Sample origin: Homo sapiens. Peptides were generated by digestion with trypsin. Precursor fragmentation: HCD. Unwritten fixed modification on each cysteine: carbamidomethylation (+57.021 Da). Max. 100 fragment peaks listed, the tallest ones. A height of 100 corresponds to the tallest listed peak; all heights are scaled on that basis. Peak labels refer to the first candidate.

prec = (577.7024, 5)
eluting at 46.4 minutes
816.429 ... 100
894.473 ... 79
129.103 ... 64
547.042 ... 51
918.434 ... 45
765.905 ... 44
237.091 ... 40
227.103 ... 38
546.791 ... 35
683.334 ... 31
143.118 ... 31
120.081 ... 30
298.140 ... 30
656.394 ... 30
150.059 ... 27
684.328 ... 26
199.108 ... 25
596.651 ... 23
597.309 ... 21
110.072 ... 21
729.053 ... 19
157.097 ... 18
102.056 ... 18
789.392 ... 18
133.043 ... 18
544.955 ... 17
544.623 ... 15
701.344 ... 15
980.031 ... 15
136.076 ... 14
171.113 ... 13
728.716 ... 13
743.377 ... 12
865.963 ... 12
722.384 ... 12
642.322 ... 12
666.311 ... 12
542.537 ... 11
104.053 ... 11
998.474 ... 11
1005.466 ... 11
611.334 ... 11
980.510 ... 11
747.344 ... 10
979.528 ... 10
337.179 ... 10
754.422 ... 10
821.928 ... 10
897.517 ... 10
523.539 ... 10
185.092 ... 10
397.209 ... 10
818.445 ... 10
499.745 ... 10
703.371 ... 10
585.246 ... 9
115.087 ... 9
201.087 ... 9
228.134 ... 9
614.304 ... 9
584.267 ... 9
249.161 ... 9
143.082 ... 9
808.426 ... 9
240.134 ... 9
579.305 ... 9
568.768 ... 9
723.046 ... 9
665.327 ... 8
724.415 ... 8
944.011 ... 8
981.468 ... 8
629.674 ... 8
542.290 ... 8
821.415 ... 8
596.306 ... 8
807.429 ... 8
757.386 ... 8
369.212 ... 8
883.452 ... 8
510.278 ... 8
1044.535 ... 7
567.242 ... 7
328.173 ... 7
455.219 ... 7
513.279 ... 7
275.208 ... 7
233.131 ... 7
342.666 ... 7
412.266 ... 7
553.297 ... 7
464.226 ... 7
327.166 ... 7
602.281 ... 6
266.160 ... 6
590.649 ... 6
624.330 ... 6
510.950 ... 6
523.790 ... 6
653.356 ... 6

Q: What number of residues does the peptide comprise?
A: Residue count: 25.

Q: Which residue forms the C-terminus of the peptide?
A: K, that is, lysine.

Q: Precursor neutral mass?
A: Computed: 2883.476 Da. Method: (m/z − 1.00728) × 5.

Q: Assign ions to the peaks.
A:
m/z 102.056: immonium E
m/z 110.072: immonium H
m/z 120.081: b2-H2O++
m/z 129.103: y1-H2O
m/z 133.043: immonium C(cam)
m/z 185.092: b3-NH3++
m/z 228.134: AVG internal
m/z 240.134: b2-NH3
m/z 275.208: y2
m/z 298.140: PEA internal
m/z 342.666: b6-NH3++
m/z 397.209: PEAV internal
m/z 412.266: y3
m/z 455.219: b8-H2O++
m/z 464.226: b8++
m/z 499.745: b9++
m/z 544.623: y13+++
m/z 544.955: y13+++ M+1
m/z 553.297: PEAVGV internal
m/z 596.306: b5-H2O
m/z 596.651: y15+++
m/z 614.304: b5
m/z 629.674: y16+++
m/z 653.356: y17+++
m/z 656.394: y5
m/z 683.334: b6-H2O
m/z 684.328: b6-NH3
m/z 701.344: b6
m/z 722.384: y11++
m/z 728.716: y19+++
m/z 729.053: y19+++ M+1
m/z 757.386: y12-NH3++
m/z 765.905: y12++
m/z 807.429: y13-H2O++
m/z 816.429: y6
m/z 865.963: y14++
m/z 894.473: y15++
m/z 944.011: y16++
m/z 979.528: y17++
m/z 980.031: y17++ M+1
m/z 981.468: b9-NH3
m/z 998.474: b9

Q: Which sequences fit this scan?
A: QKEEVSPEAVGVTSQRPVFCPFHKK
Chance of being right: 99%

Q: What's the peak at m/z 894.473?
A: At m/z 894.473: y15++, corresponding to the last 15 residues (GVTSQRPVFCPFHKK), charge 2+.